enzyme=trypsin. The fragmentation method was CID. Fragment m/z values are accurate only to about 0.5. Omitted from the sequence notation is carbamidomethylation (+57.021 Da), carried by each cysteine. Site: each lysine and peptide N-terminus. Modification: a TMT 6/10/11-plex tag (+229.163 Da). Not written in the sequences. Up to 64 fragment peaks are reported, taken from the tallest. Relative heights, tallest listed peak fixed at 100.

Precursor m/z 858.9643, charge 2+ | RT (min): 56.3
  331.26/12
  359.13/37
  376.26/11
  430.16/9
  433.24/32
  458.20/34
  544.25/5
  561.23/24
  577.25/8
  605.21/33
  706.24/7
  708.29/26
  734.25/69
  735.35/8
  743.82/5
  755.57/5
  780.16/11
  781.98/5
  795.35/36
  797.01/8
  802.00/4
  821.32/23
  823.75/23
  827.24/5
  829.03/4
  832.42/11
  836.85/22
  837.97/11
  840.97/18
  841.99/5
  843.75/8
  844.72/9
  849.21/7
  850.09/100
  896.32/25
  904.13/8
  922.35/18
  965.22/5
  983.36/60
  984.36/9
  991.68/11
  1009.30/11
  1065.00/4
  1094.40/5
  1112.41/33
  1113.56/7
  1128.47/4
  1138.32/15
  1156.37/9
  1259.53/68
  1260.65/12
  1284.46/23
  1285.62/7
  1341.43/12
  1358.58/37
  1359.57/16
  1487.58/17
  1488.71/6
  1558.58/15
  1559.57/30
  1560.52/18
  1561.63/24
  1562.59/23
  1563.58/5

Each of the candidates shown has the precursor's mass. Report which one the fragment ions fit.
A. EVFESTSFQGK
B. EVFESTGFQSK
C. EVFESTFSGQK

Choice A (EVFESTSFQGK).

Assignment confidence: 0.99
Assignments: b1 (359.13), y1 (376.26), a2 (430.16), y2 (433.24), b2 (458.20), y3-NH3 (544.25), y3 (561.23), a3 (577.25), b3 (605.21), a4 (706.24), y4 (708.29), b4 (734.25), b4 M+1 (735.35), y5 (795.35), b5 (821.32), prec-H2O²⁺ (850.09), y6 (896.32), b6 (922.35), y7 (983.36), y7 M+1 (984.36), b7 (1009.30), y8-H2O (1094.40), y8 (1112.41), y8 M+1 (1113.56), a8 (1128.47), b8 (1156.37), y9 (1259.53), y9 M+1 (1260.65), b9 (1284.46), b9 M+1 (1285.62), y10 (1358.58), y10 M+1 (1359.57)